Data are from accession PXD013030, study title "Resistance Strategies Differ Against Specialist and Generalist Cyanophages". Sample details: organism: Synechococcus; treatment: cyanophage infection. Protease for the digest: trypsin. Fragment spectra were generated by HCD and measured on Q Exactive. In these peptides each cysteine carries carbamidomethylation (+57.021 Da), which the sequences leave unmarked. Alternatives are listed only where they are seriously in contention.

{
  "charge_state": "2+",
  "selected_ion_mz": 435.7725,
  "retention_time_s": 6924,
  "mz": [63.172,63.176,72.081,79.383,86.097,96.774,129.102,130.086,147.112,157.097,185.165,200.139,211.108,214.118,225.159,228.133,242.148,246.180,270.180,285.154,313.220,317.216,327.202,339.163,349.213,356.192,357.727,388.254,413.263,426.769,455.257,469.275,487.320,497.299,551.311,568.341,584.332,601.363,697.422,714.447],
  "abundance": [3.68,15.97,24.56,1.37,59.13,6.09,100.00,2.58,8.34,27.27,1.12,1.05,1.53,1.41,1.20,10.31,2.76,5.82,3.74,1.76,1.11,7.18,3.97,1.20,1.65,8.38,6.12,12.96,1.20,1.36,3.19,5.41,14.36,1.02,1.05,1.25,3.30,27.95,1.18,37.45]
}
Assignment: GVLNVAAVK
Reliability: favoured, 80%
Other candidates: GVLNAVAVK [outside chance, 15%]
The evidence is split between these peptides.
Measured neutral mass: 869.530 Da
Assigned peaks (best match): immonium V at 72.081 | immonium L/I at 86.097 | a(2) at 129.102 | y(1)-NH3 at 130.086 | y(1) at 147.112 | b(2) at 157.097 | internal LN-CO at 200.139 | internal NV at 214.118 | internal LN at 228.133 | internal VAA at 242.148 | y(2) at 246.180 | b(3) at 270.180 | internal NVA at 285.154 | y(3) at 317.216 | internal VLN at 327.202 | y(7)-NH3++ at 349.213 | internal NVAA at 356.192 | y(7)++ at 357.727 | y(4) at 388.254 | precursor-H2O++ at 426.769 | y(5) at 487.320 | y(6)-NH3 at 584.332 | y(6) at 601.363 | y(7)-NH3 at 697.422 | y(7) at 714.447